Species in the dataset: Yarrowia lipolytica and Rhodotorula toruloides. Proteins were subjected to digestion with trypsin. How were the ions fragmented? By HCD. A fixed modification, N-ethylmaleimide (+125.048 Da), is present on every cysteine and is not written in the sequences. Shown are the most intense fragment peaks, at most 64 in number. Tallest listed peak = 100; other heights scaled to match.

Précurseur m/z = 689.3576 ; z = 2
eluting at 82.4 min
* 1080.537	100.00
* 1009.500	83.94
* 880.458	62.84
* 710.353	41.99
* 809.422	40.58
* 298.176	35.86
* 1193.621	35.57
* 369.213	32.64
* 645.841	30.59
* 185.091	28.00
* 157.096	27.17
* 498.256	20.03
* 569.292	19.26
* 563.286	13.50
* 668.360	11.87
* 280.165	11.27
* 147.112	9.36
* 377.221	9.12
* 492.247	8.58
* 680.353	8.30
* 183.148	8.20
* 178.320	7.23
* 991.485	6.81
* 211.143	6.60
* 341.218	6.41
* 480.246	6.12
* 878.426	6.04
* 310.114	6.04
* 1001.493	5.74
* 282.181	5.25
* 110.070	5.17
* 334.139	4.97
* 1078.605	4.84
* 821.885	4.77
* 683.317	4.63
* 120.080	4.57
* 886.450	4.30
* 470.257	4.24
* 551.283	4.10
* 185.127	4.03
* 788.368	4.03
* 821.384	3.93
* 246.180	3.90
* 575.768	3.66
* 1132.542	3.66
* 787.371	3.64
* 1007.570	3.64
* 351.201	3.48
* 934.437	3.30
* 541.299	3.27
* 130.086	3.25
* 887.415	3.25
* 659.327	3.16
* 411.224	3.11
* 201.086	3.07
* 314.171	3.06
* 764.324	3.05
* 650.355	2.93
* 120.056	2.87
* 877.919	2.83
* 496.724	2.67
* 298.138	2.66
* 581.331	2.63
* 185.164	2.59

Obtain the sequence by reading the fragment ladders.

The precursor has m/z 689.3576 and charge 2+, which gives a neutral mass of 1376.701 Da.

y-ion series, C-terminus onward, starting at 19.018 (water plus a proton):
y1 147.112: +128.094 = K
y2 246.180: +99.068 = V
y3 377.221: +131.041 = M
y4 492.247: +115.026 = D
y5 563.286: +71.039 = A
y6 710.353: +147.067 = F
y7 809.422: +99.069 = V
y8 880.458: +71.036 = A
y9 1009.500: +129.042 = E
y10 1080.537: +71.037 = A
y11 1193.621: +113.084 = L/I
From: last y ion; to: whole peptide (MH+); difference: 184.09 = a gap (could be P + S, in either order)

b series, reading in from the N-terminus, initial value a proton (1.007):
b2 185.091: +184.084 = a gap (could be P + S, in either order)
b3 298.176: +113.085 = L/I
b4 369.213: +71.037 = A
b5 498.256: +129.043 = E
b6 569.292: +71.036 = A
b7 668.360: +99.068 = V
b 1001.493: +333.133 = a gap (could be F + W, or M(+15.99) + W, in either order)
b 1132.542: +131.049 = M
MH+ minus water minus the last b ion: 227.16 = a gap (could be A + R, or K + V, in either order)

These singly charged ions give only part of the sequence: [gap 184.084]LAEAVFADMVK. Mass does not tell L from I, so L stands for either.

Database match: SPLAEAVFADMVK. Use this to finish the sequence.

- SP: calculated 184.085, observed 184.084
Whole peptide: calculated 1376.701 Da, measured 1376.701.

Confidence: 0.99
Assigned peaks:
120.080 imm(F)
130.086 y1-NH3
147.112 y1
157.096 a2
183.148 internal PL-CO
185.091 b2
185.127 internal LA
201.086 internal AE
211.143 internal PL
246.180 y2
280.165 b3-H2O
282.181 internal PLA
298.176 b3
314.171 internal LAE
334.139 internal FAD
341.218 a4
351.201 b4-H2O
369.213 b4
377.221 y3
411.224 internal PLAE
470.257 a5
480.246 b5-H2O
492.247 y4
498.256 b5
541.299 a6
551.283 b6-H2O
563.286 y5
569.292 b6
581.331 internal PLAEAV
645.841 y12^2+
650.355 b7-H2O
668.360 b7
680.353 prec-H2O^2+
710.353 y6
809.422 y7
880.458 y8
991.485 y9-H2O
1001.493 b10
1009.500 y9
1080.537 y10
1132.542 b11
1193.621 y11